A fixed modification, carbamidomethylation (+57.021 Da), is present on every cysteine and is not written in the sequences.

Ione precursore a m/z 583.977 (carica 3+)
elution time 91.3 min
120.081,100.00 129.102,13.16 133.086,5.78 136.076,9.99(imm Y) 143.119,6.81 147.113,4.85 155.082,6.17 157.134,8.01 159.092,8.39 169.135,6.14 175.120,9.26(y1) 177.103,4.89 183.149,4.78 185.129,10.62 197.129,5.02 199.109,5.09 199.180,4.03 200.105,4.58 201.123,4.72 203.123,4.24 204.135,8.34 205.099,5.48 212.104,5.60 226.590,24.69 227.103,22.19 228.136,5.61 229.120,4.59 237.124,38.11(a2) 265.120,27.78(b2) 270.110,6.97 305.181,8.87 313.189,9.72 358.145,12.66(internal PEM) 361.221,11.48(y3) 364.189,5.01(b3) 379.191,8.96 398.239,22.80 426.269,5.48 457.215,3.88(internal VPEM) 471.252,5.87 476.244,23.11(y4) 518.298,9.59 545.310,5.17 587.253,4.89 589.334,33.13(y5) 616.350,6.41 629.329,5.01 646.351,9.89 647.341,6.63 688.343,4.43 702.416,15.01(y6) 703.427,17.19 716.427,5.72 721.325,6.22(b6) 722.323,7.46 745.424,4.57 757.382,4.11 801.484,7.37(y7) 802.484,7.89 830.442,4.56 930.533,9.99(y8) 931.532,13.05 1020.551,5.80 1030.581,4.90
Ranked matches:
1. TYVPEMVEVLIDSVR - 0.99
Modifications: none; Chemical formula: C78H128N18O25S; Calculated mass: 1748.9019 Da; Matched intensity: 31%; Bond coverage: 10 of 14; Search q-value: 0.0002; Neutral mass: 1748.909 Da
Another precursor seems to contribute: LAMVGFLGFAVQAAATGK, charge 3, m/z 584.66; its peaks: y1 147.113, b2 185.129, y2 204.135, y3 305.181, y6 518.298, y7 646.351, y8 745.424, y11 1020.551

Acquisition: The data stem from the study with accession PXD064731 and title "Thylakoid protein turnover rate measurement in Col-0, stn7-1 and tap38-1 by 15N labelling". The sample was taken from Arabidopsis thaliana. The sample: strain: Col-0; genotype: wild type; treatment: 15N metabolic labelling. The peptides result from digestion with trypsin. Acquired on Orbitrap Exploris 240 with HCD.